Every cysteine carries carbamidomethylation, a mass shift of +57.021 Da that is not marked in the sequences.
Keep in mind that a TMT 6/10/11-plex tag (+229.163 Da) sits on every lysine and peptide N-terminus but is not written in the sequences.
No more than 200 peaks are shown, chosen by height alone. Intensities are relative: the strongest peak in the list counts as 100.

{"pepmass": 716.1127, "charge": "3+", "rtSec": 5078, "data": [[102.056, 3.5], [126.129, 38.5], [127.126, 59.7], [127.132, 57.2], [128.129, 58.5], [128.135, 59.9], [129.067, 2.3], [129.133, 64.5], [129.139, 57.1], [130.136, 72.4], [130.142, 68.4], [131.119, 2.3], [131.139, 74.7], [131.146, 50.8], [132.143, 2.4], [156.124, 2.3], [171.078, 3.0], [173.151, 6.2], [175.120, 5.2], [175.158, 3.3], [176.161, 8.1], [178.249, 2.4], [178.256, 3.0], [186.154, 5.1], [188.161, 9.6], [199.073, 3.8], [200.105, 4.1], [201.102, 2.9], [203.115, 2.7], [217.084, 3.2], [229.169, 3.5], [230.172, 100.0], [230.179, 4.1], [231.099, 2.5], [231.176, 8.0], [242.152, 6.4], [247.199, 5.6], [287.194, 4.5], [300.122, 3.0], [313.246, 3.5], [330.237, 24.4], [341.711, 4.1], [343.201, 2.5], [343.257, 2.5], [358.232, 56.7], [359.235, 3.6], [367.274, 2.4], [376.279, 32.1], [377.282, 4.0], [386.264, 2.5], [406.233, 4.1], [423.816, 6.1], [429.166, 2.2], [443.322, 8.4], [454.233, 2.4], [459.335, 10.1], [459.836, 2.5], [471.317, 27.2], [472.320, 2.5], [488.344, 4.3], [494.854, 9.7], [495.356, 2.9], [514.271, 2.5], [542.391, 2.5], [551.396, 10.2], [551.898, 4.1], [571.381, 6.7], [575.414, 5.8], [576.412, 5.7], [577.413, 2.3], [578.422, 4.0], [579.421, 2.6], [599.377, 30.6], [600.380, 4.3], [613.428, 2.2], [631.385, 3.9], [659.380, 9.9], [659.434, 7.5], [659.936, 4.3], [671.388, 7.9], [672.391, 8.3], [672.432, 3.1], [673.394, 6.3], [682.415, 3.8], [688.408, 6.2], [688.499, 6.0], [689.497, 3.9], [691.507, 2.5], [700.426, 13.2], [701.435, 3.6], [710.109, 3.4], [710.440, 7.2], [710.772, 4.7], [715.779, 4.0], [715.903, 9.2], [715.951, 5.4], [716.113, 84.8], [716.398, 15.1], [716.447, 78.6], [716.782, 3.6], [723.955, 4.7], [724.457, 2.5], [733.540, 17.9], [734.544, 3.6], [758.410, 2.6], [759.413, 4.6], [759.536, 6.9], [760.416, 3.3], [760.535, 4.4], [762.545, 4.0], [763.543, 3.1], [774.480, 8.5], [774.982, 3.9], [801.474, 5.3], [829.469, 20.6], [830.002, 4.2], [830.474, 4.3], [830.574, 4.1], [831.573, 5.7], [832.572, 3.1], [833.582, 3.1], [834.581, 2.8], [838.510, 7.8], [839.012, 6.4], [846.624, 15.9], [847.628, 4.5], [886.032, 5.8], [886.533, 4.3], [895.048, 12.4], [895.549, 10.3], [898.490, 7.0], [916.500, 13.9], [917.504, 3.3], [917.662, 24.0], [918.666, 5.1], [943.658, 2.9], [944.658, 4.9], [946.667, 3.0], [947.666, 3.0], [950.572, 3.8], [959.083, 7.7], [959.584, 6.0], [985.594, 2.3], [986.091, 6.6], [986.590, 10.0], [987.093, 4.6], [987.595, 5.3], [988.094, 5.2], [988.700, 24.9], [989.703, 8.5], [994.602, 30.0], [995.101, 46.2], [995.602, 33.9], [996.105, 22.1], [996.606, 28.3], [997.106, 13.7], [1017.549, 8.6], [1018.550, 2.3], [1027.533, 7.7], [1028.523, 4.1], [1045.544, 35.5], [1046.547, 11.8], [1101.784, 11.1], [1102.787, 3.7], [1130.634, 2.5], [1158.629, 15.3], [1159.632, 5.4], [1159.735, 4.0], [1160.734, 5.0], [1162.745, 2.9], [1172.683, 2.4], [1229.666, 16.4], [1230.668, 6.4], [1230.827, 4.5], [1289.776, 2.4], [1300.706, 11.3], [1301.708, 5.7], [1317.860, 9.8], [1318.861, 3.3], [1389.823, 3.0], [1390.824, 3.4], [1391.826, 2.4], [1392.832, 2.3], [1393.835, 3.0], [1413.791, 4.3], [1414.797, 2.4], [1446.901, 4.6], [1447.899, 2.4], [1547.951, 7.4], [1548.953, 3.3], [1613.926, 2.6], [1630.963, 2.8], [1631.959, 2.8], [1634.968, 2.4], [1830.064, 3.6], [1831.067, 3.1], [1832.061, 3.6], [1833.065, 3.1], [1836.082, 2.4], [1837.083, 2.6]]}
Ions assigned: y1 +K (376.279) | y2 +K (733.540) | y2^2 (367.274) | y3 +L (846.624) | y3^2 (423.816) | y4 +A (917.662) | y4^2 (459.335) | y5 +A (988.700) | y5^2 (494.854) | y6 +L (1101.784) | y6^2 (551.396) | y7 +E (1230.827) | y8 +S (1317.860) | y8^2 (659.434) | y9 +E (1446.901) | y9^2 (723.955) | y10 +T (1547.951) | y10^2 (774.480) | y11^2 +Q (838.510) | y12^2 +L (895.048) | b1 +Q (358.232) | b2 +L (471.317) | b3 +Q (599.377) | b4 +T (700.426) | b5 +E (829.469) | b6 +S (916.500) | b7 +E (1045.544) | b8 +L (1158.629) | b9 +A (1229.666) | b10 +A (1300.706) | b11 +L (1413.791) | b12^2 +K (886.032) | y11-17^2 (830.002) | b4-18 (682.415) | b6-18 (898.490) | b7-18 (1027.533) | b7-17 (1028.523) | a1 (330.237) | a2 (443.322) | a3 (571.381) | a4 (672.432) | a5 (801.474) | a7 (1017.549) | a8 (1130.634) | parent-18^3 (710.109) | parent-17^3 (710.440) | parent^3 (716.113) | internal ES-18 (199.073) | internal ES (217.084) | internal TE (231.099) | internal LQ (242.152) | internal LQT (343.201) | internal ALK (542.391) | internal AALK (613.428) | Imm-E (102.056) | intact tag (230.172) | reporter (126.129) | reporter (127.126) | reporter (127.132) | reporter (128.129) | reporter (128.135) | reporter (129.133) | reporter (129.139) | reporter (130.136) | reporter (130.142) | reporter (131.139) | reporter (131.146) | reporter isotope (132.143) | intact tag isotope (231.176) | b1 isotope (359.235) | y1 isotope (377.282) | y4^2 isotope (459.836) | b2 isotope (472.320) | y5^2 isotope (495.356) | y6^2 isotope (551.898) | b3 isotope (600.380) | y8^2 isotope (659.936) | b4 isotope (701.435) | parent-17^3 isotope (710.772) | parent^3 isotope (716.447) | parent^3 2nd isotope (716.782) | y9^2 isotope (724.457) | y2 isotope (734.544) | y10^2 isotope (774.982) | b5 isotope (830.474) | y11^2 isotope (839.012) | y3 isotope (847.628) | b12^2 isotope (886.533) | y12^2 isotope (895.549) | b6 isotope (917.504) | y4 isotope (918.666) | y5 isotope (989.703) | a7 isotope (1018.550) | b7 isotope (1046.547) | y6 isotope (1102.787) | b8 isotope (1159.632) | b9 isotope (1230.668) | b10 isotope (1301.708) | y8 isotope (1318.861) | b11 isotope (1414.797) | y9 isotope (1447.899) | y10 isotope (1548.953)
First choice: QLQTESELAALKK
Estimated confidence: 0.99
Competing matches: none found
Formula: C87[13C]12H171N20[15N]3O28
Monoisotopic mass: 2145.2978 Da
Mass error: +8.6 ppm
Intensity explained: 75%
Protein: Uncharacterized protein (Dhaf_4157, B8FTS3)
Location: 187-199
Protein's organism: Desulfitobacterium hafniense

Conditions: Source organism: Desulfitobacterium hafniense DCB-2. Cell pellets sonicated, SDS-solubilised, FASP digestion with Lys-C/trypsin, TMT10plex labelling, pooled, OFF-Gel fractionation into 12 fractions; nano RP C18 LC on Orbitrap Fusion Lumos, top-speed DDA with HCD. The proteins underwent trypsin digestion. For these measurements the instrument was Orbitrap Fusion Lumos and fragmentation was done by HCD.